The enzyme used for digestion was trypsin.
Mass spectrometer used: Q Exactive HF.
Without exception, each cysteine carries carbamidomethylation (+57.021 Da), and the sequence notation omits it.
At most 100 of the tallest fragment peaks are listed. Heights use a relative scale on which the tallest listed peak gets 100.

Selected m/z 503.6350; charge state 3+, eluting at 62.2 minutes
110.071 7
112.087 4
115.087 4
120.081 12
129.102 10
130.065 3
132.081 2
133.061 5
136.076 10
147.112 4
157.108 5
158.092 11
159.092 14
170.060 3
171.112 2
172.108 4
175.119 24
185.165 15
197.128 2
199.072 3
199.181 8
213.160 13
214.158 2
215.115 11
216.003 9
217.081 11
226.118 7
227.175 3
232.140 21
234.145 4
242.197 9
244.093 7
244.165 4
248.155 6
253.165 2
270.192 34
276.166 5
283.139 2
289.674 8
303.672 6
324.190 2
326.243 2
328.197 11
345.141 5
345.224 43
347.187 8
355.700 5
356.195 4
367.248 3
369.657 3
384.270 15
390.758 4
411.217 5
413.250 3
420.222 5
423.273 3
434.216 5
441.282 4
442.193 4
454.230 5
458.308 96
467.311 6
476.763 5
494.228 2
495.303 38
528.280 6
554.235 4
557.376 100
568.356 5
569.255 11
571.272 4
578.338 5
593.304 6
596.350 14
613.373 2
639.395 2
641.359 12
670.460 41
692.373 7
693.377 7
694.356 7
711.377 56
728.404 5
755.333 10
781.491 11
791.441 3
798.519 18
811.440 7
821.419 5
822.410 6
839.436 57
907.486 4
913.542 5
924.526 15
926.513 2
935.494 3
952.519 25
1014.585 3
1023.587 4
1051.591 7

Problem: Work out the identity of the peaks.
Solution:
175.119 y1
232.140 y2
345.224 y3
458.308 y4
557.376 y5
670.460 y6
798.519 y7
913.542 y8
1014.585 y9
270.192 b2
367.248 b3
495.303 b4
248.155 b4^2+
596.350 b5
711.377 b6
356.195 b6^2+
839.436 b7
420.222 b7^2+
952.519 b8
476.763 b8^2+
1051.591 b9
157.108 y1-H2O
158.092 y1-NH3
215.115 y2-NH3
328.197 y3-NH3
441.282 y4-NH3
781.491 y7-NH3
253.165 b2-NH3
578.338 b5-H2O
289.674 b5-H2O^2+
694.356 b6-NH3
347.187 b6-H2O^2+
821.419 b7-H2O
822.410 b7-NH3
411.217 b7-H2O^2+
935.494 b8-NH3
242.197 a2
467.311 a4
568.356 a5
811.440 a7
924.526 a8
1023.587 a9
171.112 int. LG
185.165 int. LV-CO
199.072 int. TD-H2O
199.181 int. LL-CO
213.160 int. LV
217.081 int. TD
226.118 int. PQ
227.175 int. LL
244.093 int. DQ
326.243 int. LVL
345.141 int. QTD
442.193 int. PQTD
112.087 imm(R-NH3)

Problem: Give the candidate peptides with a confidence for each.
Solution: RLPQTDQLVLLGR
Match probability: 0.99
Alternatives: nothing close

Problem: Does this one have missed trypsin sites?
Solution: 1 skipped, after R1.

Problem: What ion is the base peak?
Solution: mz=557.376; ion=y5; description=the last 5 residues (VLLGR), charge 1+